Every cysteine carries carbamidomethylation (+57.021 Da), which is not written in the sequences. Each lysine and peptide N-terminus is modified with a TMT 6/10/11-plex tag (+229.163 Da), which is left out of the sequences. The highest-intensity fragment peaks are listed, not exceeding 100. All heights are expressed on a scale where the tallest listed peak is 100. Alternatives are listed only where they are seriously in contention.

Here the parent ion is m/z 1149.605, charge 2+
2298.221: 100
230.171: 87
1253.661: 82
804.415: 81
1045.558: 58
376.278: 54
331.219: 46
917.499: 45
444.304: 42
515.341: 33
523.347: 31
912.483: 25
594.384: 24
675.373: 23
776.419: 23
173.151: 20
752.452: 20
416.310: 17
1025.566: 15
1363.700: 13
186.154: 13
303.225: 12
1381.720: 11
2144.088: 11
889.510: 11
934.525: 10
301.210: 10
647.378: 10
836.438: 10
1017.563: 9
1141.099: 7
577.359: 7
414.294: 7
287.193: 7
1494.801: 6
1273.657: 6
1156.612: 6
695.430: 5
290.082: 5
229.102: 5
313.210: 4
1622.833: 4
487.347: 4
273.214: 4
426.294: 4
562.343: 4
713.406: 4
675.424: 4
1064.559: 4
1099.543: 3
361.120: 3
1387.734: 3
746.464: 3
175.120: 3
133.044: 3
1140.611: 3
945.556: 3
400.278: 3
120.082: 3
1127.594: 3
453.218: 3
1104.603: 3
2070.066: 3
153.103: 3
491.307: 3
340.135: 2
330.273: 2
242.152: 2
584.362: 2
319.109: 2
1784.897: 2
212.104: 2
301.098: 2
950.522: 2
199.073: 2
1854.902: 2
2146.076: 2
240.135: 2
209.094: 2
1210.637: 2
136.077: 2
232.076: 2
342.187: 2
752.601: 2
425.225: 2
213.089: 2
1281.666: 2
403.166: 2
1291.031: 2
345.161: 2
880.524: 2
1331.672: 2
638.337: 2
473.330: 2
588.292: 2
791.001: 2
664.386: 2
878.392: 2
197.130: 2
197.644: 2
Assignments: 376.278 (y(1)) | 523.347 (y(2)) | 594.384 (y(3)) | 695.430 (y(4)) | 752.452 (y(5)) | 912.483 (y(6)) | 1025.566 (y(7)) | 1156.612 (y(8)) | 1253.661 (y(9)) | 1381.720 (y(10)) | 1494.801 (y(11)) | 1854.902 (y(14)) | 331.219 (b(1)) | 444.304 (b(2)) | 515.341 (b(3)) | 675.373 (b(4)) | 804.415 (b(5)) | 917.499 (b(6)) | 1045.558 (b(7)) | 1273.657 (b(9)) | 577.359 (y(3)-NH3) | 1363.700 (y(10)-H2O) | 426.294 (b(2)-H2O) | 303.225 (a(1)) | 416.310 (a(2)) | 487.347 (a(3)) | 647.378 (a(4)) | 776.419 (a(5)) | 889.510 (a(6)) | 1017.563 (a(7)) | 1140.611 (p-H2O++) | 1141.099 (p-NH3++) | 2298.221 (p) | 229.102 (internal PM) | 232.076 (internal AC) | 242.152 (internal IQ) | 290.082 (internal CE) | 301.098 (internal CGT-H2O) | 319.109 (internal CGT) | 342.187 (internal PML) | 345.161 (internal IAC) | 361.120 (internal ACE) | 403.166 (internal CEI) | 120.082 (immonium F) | 133.044 (immonium C(cam)) | 230.171 (cleaved tag)
Hits:
* TIACEIQPMLCGTAFK - 0.99
Mods: only the fixed ones
Elemental formula: C95[13C]8H170N22[15N]2O28S3
Calculated monoisotopic mass: 2297.1988 Da
Matched intensity: 82%
Taxon: Cupriavidus necator
Observed mass: 2297.195 Da
Residues the ladder does not order: none

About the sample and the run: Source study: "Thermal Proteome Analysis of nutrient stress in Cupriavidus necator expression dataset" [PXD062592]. Source species: Cupriavidus necator H16. Sample conditions: strain: H16; material: cells. The digesting enzyme was trypsin. MS instrument: Q Exactive. The peak lists were processed by MaxQuant, which moves fragments of known charge to their 1+ m/z.